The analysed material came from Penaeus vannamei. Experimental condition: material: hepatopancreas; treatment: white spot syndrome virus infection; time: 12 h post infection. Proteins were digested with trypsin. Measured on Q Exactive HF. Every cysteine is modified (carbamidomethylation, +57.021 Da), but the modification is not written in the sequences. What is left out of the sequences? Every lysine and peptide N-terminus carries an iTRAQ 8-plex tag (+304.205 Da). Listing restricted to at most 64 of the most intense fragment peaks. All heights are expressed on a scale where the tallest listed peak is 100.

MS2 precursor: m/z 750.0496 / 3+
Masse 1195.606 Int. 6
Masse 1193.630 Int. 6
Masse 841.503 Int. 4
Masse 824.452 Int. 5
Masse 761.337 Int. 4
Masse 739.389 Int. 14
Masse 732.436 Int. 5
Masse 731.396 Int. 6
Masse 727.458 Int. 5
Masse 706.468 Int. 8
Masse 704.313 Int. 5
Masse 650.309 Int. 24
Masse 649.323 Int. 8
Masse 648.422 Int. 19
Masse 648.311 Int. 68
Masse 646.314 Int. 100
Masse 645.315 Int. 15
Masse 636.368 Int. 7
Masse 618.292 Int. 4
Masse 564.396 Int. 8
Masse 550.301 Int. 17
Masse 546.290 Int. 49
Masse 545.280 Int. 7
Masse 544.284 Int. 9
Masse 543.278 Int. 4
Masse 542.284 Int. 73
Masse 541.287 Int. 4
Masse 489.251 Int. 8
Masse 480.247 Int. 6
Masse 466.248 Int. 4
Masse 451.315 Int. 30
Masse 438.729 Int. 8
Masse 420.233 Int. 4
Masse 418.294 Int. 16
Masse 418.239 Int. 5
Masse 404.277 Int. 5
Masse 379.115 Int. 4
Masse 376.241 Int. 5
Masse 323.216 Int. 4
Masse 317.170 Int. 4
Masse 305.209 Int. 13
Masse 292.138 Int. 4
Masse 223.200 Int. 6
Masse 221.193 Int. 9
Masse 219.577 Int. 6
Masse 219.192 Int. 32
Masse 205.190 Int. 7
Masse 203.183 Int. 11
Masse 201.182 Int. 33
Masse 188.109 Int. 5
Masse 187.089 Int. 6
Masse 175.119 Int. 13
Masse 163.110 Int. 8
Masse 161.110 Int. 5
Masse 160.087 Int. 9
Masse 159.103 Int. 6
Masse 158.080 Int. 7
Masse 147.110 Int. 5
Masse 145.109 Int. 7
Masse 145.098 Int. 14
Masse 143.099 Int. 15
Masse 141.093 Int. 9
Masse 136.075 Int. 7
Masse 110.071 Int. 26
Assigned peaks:
- 110.071: H immonium
- 136.075: Y immonium
- 305.209: intact tag
- 438.729: b5^2+
- 451.315: y1
- 480.247: b6-H2O^2+
- 489.251: b6^2+
- 564.396: y2
- 618.292: b8^2+
- 704.313: b10^2+
- 727.458: y3
- 739.389: b4
- 761.337: b11^2+
- 841.503: y4
Assignment: FTGEHTEEGN[Deamidated]NYIK
Probability: 85%
Source protein: Mitochondrial potassium channel ATP-binding subunit (C7M84_001744, A0A423TSW4)
Residues: 176-189
Taxon: Penaeus vannamei